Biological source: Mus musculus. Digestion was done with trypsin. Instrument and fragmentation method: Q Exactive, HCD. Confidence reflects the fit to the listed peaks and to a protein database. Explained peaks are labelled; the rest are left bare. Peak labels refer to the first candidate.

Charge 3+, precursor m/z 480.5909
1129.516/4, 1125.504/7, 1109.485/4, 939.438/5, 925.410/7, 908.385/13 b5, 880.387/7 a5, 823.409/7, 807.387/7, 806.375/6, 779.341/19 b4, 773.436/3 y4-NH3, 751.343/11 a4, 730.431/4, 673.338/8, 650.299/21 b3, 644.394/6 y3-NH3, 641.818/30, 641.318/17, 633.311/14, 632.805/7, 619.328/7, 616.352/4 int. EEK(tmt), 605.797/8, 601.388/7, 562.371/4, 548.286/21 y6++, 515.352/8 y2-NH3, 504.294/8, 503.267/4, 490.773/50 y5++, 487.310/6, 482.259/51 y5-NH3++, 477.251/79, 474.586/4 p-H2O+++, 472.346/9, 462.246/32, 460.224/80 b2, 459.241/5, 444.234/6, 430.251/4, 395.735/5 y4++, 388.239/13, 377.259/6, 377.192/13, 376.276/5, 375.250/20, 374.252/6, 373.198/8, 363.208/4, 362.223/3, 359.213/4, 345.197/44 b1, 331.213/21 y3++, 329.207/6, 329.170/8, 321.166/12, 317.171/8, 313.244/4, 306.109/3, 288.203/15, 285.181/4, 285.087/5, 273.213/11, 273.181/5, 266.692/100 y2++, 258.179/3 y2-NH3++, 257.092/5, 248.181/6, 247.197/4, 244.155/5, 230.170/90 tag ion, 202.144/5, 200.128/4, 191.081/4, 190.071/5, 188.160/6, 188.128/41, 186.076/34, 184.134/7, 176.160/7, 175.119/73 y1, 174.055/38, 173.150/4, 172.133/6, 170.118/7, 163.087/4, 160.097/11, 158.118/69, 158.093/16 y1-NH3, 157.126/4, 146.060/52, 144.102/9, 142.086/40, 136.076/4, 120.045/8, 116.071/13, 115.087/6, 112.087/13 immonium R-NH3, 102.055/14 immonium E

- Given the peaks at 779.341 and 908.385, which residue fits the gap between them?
  The gap amounts to 129.044; the matching residue is glutamate (E) at residue mass 129.043.

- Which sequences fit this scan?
  (tmt)-DDW(kyn)EEK(tmt)R
P(correct): 0.90

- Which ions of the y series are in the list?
  y1, y2, y3, y4, y5 and y6.

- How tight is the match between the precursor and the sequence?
  Expected m/z 480.5892; deviation +3.5 ppm.